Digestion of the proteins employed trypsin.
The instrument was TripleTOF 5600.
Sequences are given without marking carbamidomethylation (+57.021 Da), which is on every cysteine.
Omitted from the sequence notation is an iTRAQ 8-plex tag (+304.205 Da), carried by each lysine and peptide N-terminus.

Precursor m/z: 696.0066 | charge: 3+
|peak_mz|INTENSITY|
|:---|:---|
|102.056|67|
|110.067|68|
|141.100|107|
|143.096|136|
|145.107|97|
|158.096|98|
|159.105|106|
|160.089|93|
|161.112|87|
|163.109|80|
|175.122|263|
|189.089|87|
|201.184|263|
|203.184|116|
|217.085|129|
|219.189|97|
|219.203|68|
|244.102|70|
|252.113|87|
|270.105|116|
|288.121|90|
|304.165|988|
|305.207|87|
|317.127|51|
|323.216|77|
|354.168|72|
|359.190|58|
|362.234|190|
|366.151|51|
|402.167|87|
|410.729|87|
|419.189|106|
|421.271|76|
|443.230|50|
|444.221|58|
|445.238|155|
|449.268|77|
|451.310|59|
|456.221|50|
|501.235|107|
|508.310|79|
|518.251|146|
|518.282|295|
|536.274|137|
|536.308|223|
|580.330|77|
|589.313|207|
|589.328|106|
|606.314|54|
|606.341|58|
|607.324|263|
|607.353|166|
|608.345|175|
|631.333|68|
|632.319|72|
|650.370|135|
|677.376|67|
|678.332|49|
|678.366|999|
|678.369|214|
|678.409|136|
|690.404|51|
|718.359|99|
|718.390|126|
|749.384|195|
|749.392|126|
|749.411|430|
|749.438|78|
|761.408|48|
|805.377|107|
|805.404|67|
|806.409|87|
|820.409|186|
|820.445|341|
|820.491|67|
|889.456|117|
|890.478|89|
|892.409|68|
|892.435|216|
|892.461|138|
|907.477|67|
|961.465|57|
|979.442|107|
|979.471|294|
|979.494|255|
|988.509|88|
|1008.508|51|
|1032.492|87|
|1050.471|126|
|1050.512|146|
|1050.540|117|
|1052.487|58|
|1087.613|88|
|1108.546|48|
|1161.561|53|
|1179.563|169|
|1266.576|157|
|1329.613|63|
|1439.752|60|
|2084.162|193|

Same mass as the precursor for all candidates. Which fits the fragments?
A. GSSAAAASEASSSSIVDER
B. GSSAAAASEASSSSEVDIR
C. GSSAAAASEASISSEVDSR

A - GSSAAAASEASSSSIVDER.

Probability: 0.99
Fragment ions:
ion	m/z
imm. E	102.06
y(1)	175.12
ASE internal	288.12
y(2)	304.17
b(1)	362.23
y(3)-NH3	402.17
y(3)	419.19
a(2)	421.27
b(2)	449.27
y(4)-NH3	501.24
a(3)	508.31
y(4)	518.25
b(3)-H2O	518.28
b(3)	536.31
b(4)-H2O	589.33
b(4)	607.32
y(5)	631.33
b(5)	678.37
y(6)	718.36
b(6)	749.41
y(7)	805.40
b(7)	820.45
b(8)-H2O	889.46
y(8)	892.44
b(8)	907.48
y(9)-H2O	961.47
y(9)	979.47
y(10)-H2O	1032.49
y(10)	1050.51
y(11)-H2O	1161.56
y(11)	1179.56
y(12)	1266.58